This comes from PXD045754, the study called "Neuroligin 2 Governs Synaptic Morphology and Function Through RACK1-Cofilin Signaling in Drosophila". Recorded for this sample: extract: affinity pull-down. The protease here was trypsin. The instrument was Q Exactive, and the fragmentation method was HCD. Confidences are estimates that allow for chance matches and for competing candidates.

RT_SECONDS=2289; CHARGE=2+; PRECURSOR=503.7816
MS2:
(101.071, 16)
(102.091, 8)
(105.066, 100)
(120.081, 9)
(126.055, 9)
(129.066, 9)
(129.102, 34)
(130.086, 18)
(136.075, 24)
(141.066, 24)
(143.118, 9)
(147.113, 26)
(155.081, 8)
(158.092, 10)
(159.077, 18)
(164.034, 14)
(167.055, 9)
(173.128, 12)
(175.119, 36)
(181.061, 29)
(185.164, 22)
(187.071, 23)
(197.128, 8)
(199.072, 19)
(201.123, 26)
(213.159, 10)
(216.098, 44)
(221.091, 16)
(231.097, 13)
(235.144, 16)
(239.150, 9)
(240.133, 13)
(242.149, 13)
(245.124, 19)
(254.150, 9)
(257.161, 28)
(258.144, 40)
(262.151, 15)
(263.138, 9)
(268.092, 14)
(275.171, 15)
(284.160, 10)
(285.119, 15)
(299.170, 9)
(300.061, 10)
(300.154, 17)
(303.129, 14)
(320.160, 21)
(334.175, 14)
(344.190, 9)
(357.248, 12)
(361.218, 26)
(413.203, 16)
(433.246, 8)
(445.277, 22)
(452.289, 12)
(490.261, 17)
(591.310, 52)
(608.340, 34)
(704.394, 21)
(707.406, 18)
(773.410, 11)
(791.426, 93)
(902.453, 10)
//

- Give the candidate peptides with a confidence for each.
  1. ADIVYGLQK	99%

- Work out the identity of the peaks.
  [(147.113, "y1"), (275.171, "y2"), (445.277, "y4"), (608.340, "y5"), (707.406, "y6"), (187.071, "b2"), (300.154, "b3"), (129.102, "y1-H2O"), (130.086, "y1-NH3"), (257.161, "y2-H2O"), (258.144, "y2-NH3"), (591.310, "y5-NH3"), (159.077, "a2"), (299.170, "int GLQ"), (320.160, "int VYG"), (334.175, "int YGL"), (433.246, "int IVYG"), (101.071, "imm Q"), (136.075, "imm Y")]
Likely co-fragmented peptide: SQSLTEVSR, charge 2, m/z 503.76; its peaks: y1 175.119, b2 216.098, y2 262.151, b3 303.129, y3 361.218, y4 490.261, y6 704.394, y7 791.426